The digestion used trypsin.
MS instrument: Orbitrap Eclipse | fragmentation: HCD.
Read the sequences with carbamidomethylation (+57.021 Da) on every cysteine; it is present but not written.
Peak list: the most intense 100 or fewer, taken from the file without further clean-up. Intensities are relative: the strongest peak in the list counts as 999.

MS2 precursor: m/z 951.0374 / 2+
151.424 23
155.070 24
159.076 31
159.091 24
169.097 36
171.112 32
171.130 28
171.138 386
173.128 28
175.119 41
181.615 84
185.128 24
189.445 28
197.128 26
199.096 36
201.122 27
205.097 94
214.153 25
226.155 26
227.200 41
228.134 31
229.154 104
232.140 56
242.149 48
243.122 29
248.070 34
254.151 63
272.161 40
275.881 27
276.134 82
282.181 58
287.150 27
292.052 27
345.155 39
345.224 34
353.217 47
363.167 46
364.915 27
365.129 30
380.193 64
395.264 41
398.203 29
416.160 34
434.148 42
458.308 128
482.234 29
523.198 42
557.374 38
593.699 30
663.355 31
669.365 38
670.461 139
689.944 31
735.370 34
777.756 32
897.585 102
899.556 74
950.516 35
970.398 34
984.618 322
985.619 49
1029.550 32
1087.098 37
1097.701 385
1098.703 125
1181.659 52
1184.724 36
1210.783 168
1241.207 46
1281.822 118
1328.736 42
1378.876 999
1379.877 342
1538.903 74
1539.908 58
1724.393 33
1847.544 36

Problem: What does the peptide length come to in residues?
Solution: It contains 18 residues.

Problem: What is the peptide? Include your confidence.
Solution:
#1 FGASCPALLSNILVLLGR, 99%

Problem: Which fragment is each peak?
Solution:
- y13, 1378.876
- y10, 1097.701
- y13 isotope, 1379.877
- y9, 984.618
- y11, 1210.783
- y6, 670.461
- y4, 458.308
- y10 isotope, 1098.703
- y12, 1281.822
- y8, 897.585
- b2, 205.097
- b3, 276.134
- y14, 1538.903
- internal PAL, 282.181
- y14 isotope, 1539.908
- y2, 232.140
- y9 isotope, 985.619
- b4, 363.167
- b5, 523.198
- y1, 175.119
- internal PALL, 395.264
- b4-H2O, 345.155
- y5, 557.374
- internal PA, 169.097
- y3, 345.224
- internal SC, 248.070
- internal ASCP, 416.160
- internal LG, 171.112
- internal AS, 159.076
- y13 2+, 689.944
- internal NI, 228.134
- internal LS-CO, 173.128
- internal LS, 201.122
- internal AL, 185.128

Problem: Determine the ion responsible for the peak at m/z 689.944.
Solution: The ion y13 2+ accounts for m/z 689.944: the last 13 residues (PALLSNILVLLGR), charge 2+.